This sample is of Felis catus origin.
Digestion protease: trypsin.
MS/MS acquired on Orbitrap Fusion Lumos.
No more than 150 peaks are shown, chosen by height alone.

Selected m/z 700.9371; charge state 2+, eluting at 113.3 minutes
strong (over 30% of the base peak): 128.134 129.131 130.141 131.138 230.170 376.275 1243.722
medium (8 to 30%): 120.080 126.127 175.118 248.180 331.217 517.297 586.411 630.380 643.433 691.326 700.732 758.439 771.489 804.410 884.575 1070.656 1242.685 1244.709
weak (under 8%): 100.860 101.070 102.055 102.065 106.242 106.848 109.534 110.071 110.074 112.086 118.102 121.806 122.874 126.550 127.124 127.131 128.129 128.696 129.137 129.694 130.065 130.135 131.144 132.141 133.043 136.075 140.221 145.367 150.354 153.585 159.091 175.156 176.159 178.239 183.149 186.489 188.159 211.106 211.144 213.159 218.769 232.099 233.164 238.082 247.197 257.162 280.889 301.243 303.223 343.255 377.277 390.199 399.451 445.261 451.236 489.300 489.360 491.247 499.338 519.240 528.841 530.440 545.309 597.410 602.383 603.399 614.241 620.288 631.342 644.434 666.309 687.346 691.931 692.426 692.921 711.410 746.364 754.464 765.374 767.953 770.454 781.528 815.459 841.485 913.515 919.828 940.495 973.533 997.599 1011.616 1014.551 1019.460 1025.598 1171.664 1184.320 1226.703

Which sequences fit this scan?
  (tmt)-TWLQGPLK(tmt): 0.99

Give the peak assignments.
376.275 → y1
489.360 → y2
586.411 → y3
643.433 → y4
771.489 → y5
884.575 → y6
1070.656 → y7
331.217 → b1
517.297 → b2
630.380 → b3
758.439 → b4
815.459 → b5
1025.598 → b7
754.464 → y5-NH3
303.223 → a1
489.300 → a2
602.383 → a3
997.599 → a7
691.931 → precursor-H2O^2
692.426 → precursor-NH3^2
101.070 → Imm-Q
159.091 → Imm-W
230.170 → tag ion
126.127 → reporter ion
127.124 → reporter ion
127.131 → reporter ion
128.129 → reporter ion
128.134 → reporter ion
129.131 → reporter ion
129.137 → reporter ion
130.135 → reporter ion
130.141 → reporter ion
131.138 → reporter ion
131.144 → reporter ion
132.141 → reporter ion isotope
377.277 → y1 isotope
644.434 → y4 isotope
692.921 → precursor-NH3^2 isotope

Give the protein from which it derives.
glutathione transferase (GSTP1, A0ABI7Z468), residues 266 to 273.